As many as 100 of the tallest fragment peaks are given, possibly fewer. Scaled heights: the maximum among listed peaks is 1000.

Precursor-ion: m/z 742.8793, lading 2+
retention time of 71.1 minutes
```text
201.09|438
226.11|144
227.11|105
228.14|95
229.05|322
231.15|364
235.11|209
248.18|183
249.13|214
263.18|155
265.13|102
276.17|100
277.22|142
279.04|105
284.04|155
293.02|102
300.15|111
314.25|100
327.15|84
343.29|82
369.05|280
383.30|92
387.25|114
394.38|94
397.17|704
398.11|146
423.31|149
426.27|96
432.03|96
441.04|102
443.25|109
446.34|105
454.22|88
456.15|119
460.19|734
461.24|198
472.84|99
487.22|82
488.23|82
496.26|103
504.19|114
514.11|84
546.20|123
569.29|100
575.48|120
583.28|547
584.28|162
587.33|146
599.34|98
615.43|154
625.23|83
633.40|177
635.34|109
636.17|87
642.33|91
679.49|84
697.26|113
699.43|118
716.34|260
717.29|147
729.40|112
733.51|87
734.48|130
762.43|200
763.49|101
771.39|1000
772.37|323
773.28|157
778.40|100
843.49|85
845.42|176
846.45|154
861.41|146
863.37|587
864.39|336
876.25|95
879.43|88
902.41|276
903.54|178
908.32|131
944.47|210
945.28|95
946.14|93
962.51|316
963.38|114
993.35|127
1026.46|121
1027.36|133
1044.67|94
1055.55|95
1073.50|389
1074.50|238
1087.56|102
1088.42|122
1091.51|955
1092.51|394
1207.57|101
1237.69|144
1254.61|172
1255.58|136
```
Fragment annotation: y2 +VL 231.15 | b2 +DI 229.05 | b4 +FK 504.19 | b5 +E 633.40 | b6 +E 762.43 | b7 +T 863.37 | b8 +V 962.51 | b9 +E 1091.51 | b10 +Y 1254.61 | b4-NH3 487.22 | b7-H2O 845.42 | b8-H2O 944.47 | b9-H2O 1073.50 | a2 201.09 | b6 13C 763.49 | b7 13C 864.39 | b8-H2O 13C 945.28 | b8 13C 963.38 | b9 13C 1092.51 | b10 13C 1255.58
Peptide matches: {"DIFKEETVEYVL": "almost certain"}
Elemental formula: C69H105N13O23
Explained intensity: 31%
Backbone bonds with an ion: 8 of 11
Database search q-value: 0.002
Cleavage: one end was not made by the enzyme
Order not shown by the fragments: D1-I2, F3-K4, V11-L12

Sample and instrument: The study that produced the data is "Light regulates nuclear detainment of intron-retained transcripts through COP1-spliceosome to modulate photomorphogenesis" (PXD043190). Sample species: Arabidopsis thaliana. Enzymatic digestion was performed using trypsin. Spectra from Orbitrap Fusion, fragmentation method HCD. Expect fragment mass errors of up to 0.5 m/z.